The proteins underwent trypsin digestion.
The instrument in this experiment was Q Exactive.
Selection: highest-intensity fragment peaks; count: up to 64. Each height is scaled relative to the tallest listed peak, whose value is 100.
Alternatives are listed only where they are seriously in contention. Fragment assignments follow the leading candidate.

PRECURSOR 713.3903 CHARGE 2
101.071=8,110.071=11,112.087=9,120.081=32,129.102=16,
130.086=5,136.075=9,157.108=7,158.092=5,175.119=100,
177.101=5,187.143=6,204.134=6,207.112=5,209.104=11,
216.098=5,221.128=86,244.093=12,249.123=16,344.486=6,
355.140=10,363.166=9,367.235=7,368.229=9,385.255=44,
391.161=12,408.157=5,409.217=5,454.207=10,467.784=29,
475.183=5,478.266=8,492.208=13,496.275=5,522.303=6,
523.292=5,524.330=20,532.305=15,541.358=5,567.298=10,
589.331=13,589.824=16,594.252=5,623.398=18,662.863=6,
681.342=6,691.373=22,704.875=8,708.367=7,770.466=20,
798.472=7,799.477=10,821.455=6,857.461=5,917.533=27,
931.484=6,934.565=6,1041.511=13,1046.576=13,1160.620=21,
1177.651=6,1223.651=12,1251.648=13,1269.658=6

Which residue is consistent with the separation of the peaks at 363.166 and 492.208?
The spacing comes out at 129.042. That corresponds to glutamate (E), residue mass 129.043.

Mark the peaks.
112.087 = imm R-NH3, 120.081 = imm F, 157.108 = y1-H2O, 158.092 = y1-NH3, 175.119 = y1, 216.098 = internal NE-CO, 221.128 = a2, 244.093 = internal NE, 249.123 = b2, 363.166 = b3, 368.229 = y3-NH3, 385.255 = y3, 391.161 = internal FNE, 467.784 = y7^2, 475.183 = b4-NH3, 492.208 = b4, 524.330 = y4-NH3, 532.305 = y8^2, 541.358 = y4, 589.331 = y9^2, 623.398 = y5-NH3, 662.863 = y10^2, 704.875 = parent-NH3^2, 770.466 = y6-NH3, 917.533 = y7-NH3, 934.565 = y7, 1041.511 = b8, 1046.576 = y8-NH3, 1160.620 = y9-NH3, 1177.651 = y9, 1223.651 = a10, 1251.648 = b10

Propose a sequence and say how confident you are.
{"TFNEFFVRPLR": "highly likely"}

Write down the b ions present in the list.
b2, b3, b4, b8 and b10.

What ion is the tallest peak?
m/z 175.119 is due to y1, that is, the last residue (R), charge 1+.

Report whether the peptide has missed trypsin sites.
There are none.

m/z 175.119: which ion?
At m/z 175.119: y1, corresponding to the last residue (R), charge 1+.